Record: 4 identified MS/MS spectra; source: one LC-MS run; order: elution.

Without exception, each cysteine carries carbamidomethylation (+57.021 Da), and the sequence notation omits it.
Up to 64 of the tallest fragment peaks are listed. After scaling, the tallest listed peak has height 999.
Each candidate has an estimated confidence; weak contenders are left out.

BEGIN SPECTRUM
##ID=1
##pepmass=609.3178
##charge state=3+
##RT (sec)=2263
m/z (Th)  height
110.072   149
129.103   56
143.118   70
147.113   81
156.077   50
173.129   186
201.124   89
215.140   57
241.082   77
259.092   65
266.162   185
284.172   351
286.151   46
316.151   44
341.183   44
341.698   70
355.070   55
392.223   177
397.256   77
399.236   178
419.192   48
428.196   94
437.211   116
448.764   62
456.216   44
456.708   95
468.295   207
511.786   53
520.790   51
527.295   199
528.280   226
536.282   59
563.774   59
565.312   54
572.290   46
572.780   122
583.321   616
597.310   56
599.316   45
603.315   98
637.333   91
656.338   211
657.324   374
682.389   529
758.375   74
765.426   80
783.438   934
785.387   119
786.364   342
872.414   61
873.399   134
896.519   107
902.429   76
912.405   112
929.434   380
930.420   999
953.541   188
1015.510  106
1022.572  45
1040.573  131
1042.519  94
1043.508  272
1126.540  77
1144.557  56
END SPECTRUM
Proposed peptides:
- RELQ[Deamidated]EESGLTVDALHK (confidence 98%)
Annotation: b8 930.420; y7 783.438; y5 583.321; y6 682.389; b5 657.324; y2 284.172; b6 786.364; b9 1043.508; b4 528.280; y4 468.295; y9 953.541; int(TV-CO) 173.129; y2-H2O 266.162; b3 399.236; y7++ 392.223; imm(H) 110.072; b7 873.399; y10 1040.573; b10++ 572.780; b8-H2O 912.405; y8 896.519; a9 1015.510; prec-H2O+++ 603.315; b8-H2O++ 456.708; b7-H2O++ 428.196; int(TV) 201.124; y1 147.113; y7-H2O 765.426; y3 397.256; int(Q[Deamidated]E-H2O) 241.082; b10-H2O 1126.540; a8 902.429; y6++ 341.698; int(Q[Deamidated]E) 259.092; y8++ 448.764; b10-H2O++ 563.774; int(LT) 215.140; y1-H2O 129.103; b10 1144.557; y5-H2O 565.312; y10-H2O++ 511.786; y10++ 520.790; b2 286.151; y10-H2O 1022.572; int(TVD) 316.151

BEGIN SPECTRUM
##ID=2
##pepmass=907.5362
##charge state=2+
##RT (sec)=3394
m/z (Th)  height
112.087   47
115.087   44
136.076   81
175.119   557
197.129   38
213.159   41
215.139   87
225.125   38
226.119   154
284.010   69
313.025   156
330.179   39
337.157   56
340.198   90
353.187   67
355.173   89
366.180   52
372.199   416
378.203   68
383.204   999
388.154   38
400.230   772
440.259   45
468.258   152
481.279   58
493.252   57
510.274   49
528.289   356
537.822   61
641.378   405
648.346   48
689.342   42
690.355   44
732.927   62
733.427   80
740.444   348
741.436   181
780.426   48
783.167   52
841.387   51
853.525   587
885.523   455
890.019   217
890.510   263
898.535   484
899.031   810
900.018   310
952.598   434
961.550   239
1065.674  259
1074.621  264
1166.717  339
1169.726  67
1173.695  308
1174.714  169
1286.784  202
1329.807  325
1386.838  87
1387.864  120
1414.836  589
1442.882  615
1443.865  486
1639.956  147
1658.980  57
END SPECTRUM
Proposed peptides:
- GASRLYTLVLVLQPQR (confidence 99%)
Annotation: y3-NH3 383.204; prec-NH3++ 899.031; y3 400.230; y12 1442.882; b13 1414.836; y7 853.525; y1 175.119; prec-H2O++ 898.535; y8 952.598; b4 372.199; y5 641.378; y4 528.289; y6 740.444; y10 1166.717; y11 1329.807; b11 1173.695; b10 1074.621; y9 1065.674; b9 961.550; b12 1286.784; int(QP) 226.119; b5-NH3 468.258; b15 1639.956; b4-NH3 355.173; int(TL) 215.139; imm(Y) 136.076; int(LYT) 378.203; b10++ 537.822; b9++ 481.279; b6 648.346; imm(R-NH3) 112.087; int(LV) 213.159; int(TL-H2O) 197.129

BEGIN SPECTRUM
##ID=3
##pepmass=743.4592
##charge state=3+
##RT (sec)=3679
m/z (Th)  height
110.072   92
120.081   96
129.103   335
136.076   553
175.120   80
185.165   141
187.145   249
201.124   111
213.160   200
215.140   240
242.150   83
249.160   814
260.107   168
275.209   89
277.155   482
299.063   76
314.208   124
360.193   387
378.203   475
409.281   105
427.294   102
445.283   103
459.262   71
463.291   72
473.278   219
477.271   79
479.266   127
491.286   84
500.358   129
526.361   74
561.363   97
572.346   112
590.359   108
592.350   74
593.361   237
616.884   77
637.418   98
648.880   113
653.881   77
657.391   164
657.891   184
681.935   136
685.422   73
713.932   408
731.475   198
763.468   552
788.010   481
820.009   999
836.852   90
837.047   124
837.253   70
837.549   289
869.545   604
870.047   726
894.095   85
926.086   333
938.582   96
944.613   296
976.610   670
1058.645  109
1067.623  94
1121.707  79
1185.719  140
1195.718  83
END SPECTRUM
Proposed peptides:
- LYTLVLVLQPQRVLLGM[Oxidation]KK (confidence 99%)
Annotation: y14++ 820.009; a2 249.160; y15++ M+1 870.047; y17++ 976.610; y15++ 869.545; imm(Y) 136.076; y13++ 763.468; b2 277.155; y14-CH4SO++ 788.010; b3 378.203; y12++ 713.932; b3-H2O 360.193; y1-H2O 129.103; y16++ 926.086; y17-CH4SO++ 944.613; y15-CH4SO++ 837.549; int(TL-CO) 187.145; int(TL) 215.140; y10++ 593.361; b4-H2O 473.278; int(LV) 213.160; y11++ M+1 657.891; y11++ 657.391; int(LV-CO) 185.165; y10 1185.719; y12-CH4SO++ 681.935; y4 479.266; int(TLV) 314.208; y11-NH3++ 648.880; b5-H2O 572.346; b5 590.359; int(TLVL) 427.294; y10-CH4SO++ 561.363; y2 275.209; b4 491.286; int(LQ) 242.150; int(YTLV) 477.271; y5 592.350; a4 463.291

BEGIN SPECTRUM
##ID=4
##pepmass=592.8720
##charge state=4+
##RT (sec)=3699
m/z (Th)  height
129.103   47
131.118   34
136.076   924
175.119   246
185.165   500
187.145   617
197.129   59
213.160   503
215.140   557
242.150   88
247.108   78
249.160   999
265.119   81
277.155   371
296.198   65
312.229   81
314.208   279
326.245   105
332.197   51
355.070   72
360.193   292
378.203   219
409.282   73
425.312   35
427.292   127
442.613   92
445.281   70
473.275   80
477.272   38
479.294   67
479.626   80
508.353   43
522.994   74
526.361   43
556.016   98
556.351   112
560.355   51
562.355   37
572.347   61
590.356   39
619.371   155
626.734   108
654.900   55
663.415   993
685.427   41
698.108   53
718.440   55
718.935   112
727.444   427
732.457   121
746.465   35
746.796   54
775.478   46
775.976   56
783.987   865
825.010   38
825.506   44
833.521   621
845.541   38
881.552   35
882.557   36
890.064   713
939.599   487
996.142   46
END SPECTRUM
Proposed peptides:
- LYTLVLVLQPQRVLLGMKKR (confidence 99%)
Annotation: a2 249.160; y11++ 663.415; imm(Y) 136.076; y13++ 783.987; y15++ 890.064; y14++ 833.521; int(TL-CO) 187.145; int(TL) 215.140; int(LV) 213.160; int(LV-CO) 185.165; y16++ 939.599; y12++ 727.444; b2 277.155; b3-H2O 360.193; int(TLV) 314.208; y1 175.119; b3 378.203; y5 619.371; int(TLVL) 427.292; y6 732.457; y14+++ M+1 556.351; y12-NH3++ 718.935; y16+++ 626.734; int(LVL) 326.245; y14+++ 556.016; y11+++ 442.613; int(LQ) 242.150; int(VLV) 312.229; int(YT) 265.119; b4-H2O 473.275; int(YT-H2O) 247.108; y13+++ 522.994; int(TLV-H2O) 296.198; b5-H2O 572.347; int(TL-H2O) 197.129; y13-NH3++ M+1 775.976; y11-NH3++ 654.900; y18+++ 698.108; y13-NH3++ 775.478; y17++ 996.142; y14-NH3++ M+1 825.506; b6-H2O 685.427; b5 590.356; int(YTLV) 477.272; y7 845.541; y14-NH3++ 825.010; y4 562.355; y15-NH3++ 881.552; int(LVLV) 425.312

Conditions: Taxon: Homo sapiens. Proteolysis: trypsin. Fragmented by HCD.